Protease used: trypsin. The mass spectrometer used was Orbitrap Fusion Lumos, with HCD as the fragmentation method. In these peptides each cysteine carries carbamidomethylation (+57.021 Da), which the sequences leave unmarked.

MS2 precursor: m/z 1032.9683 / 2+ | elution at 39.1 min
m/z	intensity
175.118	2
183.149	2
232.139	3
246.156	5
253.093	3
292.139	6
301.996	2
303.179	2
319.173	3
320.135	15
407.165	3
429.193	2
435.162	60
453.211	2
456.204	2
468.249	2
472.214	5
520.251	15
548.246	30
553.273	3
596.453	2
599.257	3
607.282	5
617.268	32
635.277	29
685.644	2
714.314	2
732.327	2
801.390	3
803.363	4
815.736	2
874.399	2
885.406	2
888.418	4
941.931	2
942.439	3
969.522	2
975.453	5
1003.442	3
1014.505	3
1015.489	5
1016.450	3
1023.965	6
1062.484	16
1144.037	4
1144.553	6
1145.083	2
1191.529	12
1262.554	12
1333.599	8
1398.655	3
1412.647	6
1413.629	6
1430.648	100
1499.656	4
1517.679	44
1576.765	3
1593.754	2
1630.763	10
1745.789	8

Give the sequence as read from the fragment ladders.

A precursor at m/z 1032.9683 with charge 2+ means a neutral mass of 2063.922 Da.

From a start of water plus a proton (19.018), the y ions read from the C-terminal end:
y1 175.118: +156.100 = R
y2 232.139: +57.021 = G
y3 319.173: +87.034 = S
y5 553.273: +234.100 = tentatively A + Y, or F + S, or H + P, order unknown
y7 801.390: +248.117 = tentatively F + T, order unknown
y8 888.418: +87.028 = S
y9 975.453: +87.035 = S
y10 1062.484: +87.031 = S
y11 1191.529: +129.045 = E
y12 1262.554: +71.025 = A
y13 1333.599: +71.045 = A
y14 1430.648: +97.049 = P
y15 1517.679: +87.031 = S
y16 1630.763: +113.084 = L/I
y17 1745.789: +115.026 = D
Step from the last y ion to MH+: 319.14 = an unread stretch

b fragments, read from the N-terminus, starting with one proton (1.007):
b 320.135: +319.128 = an unread stretch
b 435.162: +115.027 = D
b 548.246: +113.084 = L/I
b 635.277: +87.031 = S
b 732.327: +97.050 = P
b 803.363: +71.036 = A
b 874.399: +71.036 = A
b 1003.442: +129.043 = E

Together the steps give [319.128 Da]DLSPAAESSS[248.117 Da][234.100 Da]SGR, with each open stretch written as its mass. I and L are not distinguished.

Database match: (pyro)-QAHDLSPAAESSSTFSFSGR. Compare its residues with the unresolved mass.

The gap of 319.128 is (pyro)-QAH, calculated 319.128.
The gap of 248.117 is TF, calculated 248.116.
The gap of 234.100 is SF, calculated 234.100.
The whole peptide comes to 2063.918 Da, against 2063.922 measured.

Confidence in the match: 99%
Explained peaks: y1 175.118; y2 232.139; y3 319.173; y5 553.273; y7 801.390; y8 888.418; y9 975.453; y10 1062.484; y11 1191.529; y12 1262.554; y13 1333.599; y14 1430.648; y15 1517.679; y16 1630.763; y17 1745.789; y18^2+ 941.931; b3 320.135; b4 435.162; b5 548.246; b6 635.277; b7 732.327; b8 803.363; b9 874.399; b10 1003.442; y14-H2O 1412.647; y14-NH3 1413.629; y15-H2O 1499.656; b6-H2O 617.268; b7-H2O 714.314; a3 292.139; a4 407.165; a5 520.251; a6 607.282; prec-H2O^2+ 1023.965; internal-HD 253.093; internal-HDLS 453.211; y18^2+ iso1 942.439